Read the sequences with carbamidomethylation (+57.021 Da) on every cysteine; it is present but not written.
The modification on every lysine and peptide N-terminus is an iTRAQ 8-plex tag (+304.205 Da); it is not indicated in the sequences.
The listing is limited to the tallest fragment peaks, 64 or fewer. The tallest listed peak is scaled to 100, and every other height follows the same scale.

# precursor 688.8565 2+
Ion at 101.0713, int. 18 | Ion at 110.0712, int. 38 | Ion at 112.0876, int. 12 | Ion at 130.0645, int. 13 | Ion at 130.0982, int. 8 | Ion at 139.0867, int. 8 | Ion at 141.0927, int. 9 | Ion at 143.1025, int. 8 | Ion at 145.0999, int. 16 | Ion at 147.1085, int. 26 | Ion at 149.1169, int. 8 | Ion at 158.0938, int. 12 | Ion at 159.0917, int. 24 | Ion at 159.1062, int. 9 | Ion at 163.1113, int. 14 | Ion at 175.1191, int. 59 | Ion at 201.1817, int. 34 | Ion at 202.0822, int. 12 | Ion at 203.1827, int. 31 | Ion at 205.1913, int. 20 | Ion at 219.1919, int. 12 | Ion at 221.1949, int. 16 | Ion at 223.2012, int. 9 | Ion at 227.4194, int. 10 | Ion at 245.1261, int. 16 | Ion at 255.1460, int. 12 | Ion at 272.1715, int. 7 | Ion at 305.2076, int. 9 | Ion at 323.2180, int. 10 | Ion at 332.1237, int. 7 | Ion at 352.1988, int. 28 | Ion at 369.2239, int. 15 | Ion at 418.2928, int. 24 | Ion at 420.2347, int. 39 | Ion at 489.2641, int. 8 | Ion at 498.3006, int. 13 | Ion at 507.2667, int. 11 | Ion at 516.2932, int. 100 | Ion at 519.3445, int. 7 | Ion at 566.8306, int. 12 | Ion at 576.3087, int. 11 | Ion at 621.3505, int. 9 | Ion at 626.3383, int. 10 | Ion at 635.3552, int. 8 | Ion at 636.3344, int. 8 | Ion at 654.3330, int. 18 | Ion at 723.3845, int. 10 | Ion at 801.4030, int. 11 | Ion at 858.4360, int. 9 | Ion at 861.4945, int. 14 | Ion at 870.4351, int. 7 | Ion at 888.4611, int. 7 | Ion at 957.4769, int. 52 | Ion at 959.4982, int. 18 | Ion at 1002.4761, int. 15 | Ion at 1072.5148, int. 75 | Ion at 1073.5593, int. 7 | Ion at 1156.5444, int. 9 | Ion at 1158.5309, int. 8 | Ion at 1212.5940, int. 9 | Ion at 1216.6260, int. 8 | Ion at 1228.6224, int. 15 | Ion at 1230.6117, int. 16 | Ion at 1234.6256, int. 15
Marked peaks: 112.09 [imm(R-NH3)], 158.09 [y1-NH3], 175.12 [y1], 245.13 [y2-NH3], 420.23 [b1], 489.26 [b2-H2O], 507.27 [b2], 576.31 [y5], 626.34 [a3], 636.33 [b3-H2O], 654.33 [b3], 723.38 [y6], 801.40 [b4], 870.44 [y7], 957.48 [y8], 1002.48 [b6]
Rank 1: DSFFSNISR
Confidence in the match: confident
Molecular formula: C54[13C]7H93N16[15N]O19; Monoisotopic mass: 1375.7039 Da; Bonds covered: 6 of 8; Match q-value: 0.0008; Order not shown by the fragments: S5-N6, I7-S8
Apparently also in the isolation window: ITQVDFPPR, 2+, precursor 688.89. Ions: 272.17 [y2], 369.22 [y3], 516.29 [y4], 519.34 [b2], 858.44 [y7], 861.49 [b5]

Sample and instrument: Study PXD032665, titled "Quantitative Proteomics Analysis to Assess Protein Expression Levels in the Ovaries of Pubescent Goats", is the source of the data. Sample: Capra hircus. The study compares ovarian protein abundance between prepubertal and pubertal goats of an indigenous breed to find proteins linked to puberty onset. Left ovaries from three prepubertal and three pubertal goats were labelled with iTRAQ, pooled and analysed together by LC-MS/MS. The sample: strain: Anhui white goat; material: ovary; itraq mix: prepubertal and pubertal ovaries. The sample was digested using trypsin. Run on Q Exactive HF.